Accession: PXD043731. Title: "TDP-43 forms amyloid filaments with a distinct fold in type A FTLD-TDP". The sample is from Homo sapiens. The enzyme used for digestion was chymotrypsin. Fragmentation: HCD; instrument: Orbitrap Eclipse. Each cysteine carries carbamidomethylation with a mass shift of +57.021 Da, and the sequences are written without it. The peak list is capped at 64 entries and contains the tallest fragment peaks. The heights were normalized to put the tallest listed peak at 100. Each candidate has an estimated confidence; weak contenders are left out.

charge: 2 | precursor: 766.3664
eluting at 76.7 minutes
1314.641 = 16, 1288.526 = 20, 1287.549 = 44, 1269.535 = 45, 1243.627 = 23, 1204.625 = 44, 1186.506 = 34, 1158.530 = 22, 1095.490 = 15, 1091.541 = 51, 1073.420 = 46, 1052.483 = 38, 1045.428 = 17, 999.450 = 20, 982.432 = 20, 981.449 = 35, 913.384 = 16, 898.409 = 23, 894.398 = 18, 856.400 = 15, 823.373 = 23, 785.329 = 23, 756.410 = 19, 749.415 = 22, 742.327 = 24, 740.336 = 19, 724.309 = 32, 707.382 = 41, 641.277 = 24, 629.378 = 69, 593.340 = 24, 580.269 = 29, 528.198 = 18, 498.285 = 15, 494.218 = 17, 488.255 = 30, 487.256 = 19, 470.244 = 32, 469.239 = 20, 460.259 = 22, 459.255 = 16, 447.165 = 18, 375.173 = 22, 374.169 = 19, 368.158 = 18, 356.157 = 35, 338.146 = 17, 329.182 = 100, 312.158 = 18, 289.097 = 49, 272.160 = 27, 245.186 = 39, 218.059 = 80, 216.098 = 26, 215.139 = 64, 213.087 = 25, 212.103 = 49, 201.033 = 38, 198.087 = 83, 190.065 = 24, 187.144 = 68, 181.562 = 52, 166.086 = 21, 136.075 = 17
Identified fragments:
mz,ion
190.065,a2+
218.059,b2+
245.186,y2+
272.160,AVT internal
289.097,b3+
329.182,ASAV internal
368.158,TEH internal
375.173,CIT internal
447.165,b5+
488.255,CITL internal
528.198,b10-H2O++
756.410,y6+
913.384,b9+
1045.428,a10+
1073.420,b10+
1186.506,b11+
1243.627,y11+
1269.535,b12-H2O+
1287.549,b12+
Sequence: GCASAVTEHCITLL (prob. 99%)
Molecular formula: C63H106N18O22S2; Calculated mass: 1530.7170 Da; Mass error: +0.8 ppm; Matched intensity: 33%; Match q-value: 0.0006; Neutral mass: 1530.718 Da; Order not fixed by the main ion series: G1-C2, S4-A5, V6-E8